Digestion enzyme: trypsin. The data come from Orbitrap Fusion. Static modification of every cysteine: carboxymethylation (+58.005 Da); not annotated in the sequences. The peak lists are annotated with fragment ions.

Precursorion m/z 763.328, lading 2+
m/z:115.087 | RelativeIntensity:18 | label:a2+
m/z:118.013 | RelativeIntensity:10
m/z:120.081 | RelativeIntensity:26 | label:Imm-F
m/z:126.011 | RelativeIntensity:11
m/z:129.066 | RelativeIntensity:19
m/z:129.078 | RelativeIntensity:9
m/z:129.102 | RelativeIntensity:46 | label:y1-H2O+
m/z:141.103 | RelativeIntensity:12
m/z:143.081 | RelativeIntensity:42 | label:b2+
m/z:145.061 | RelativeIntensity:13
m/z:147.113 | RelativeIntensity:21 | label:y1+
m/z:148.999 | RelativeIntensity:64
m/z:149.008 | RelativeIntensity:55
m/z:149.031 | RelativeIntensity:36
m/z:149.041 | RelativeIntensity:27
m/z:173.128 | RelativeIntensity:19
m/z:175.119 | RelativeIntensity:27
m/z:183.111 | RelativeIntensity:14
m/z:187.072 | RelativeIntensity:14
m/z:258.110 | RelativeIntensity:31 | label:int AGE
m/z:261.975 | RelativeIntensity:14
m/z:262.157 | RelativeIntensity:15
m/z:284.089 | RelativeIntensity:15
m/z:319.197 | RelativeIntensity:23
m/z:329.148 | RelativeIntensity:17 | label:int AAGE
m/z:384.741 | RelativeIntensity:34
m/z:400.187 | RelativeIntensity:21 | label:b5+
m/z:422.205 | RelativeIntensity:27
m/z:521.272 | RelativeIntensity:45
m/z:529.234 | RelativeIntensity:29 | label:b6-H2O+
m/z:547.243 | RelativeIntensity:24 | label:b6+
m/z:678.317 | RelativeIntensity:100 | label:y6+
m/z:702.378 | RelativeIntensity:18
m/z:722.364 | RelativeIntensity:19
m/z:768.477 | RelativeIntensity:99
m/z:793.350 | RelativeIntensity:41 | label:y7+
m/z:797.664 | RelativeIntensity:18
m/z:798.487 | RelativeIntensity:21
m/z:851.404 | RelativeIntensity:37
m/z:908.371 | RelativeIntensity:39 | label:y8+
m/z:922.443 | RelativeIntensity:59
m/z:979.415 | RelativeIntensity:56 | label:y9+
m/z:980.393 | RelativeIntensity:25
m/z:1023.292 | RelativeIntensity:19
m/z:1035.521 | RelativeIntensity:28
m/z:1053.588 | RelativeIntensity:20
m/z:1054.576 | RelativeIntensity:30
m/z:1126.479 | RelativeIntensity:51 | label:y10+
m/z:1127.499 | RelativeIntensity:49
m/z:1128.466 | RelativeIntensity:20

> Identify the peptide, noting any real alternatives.
AAAGEFADDPCSSVK
Assignment confidence: 99%

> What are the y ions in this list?
y1, y6, y7, y8, y9 and y10.

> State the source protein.
Catenin alpha-1 (CTNNA1, P35221), residues 106 to 120.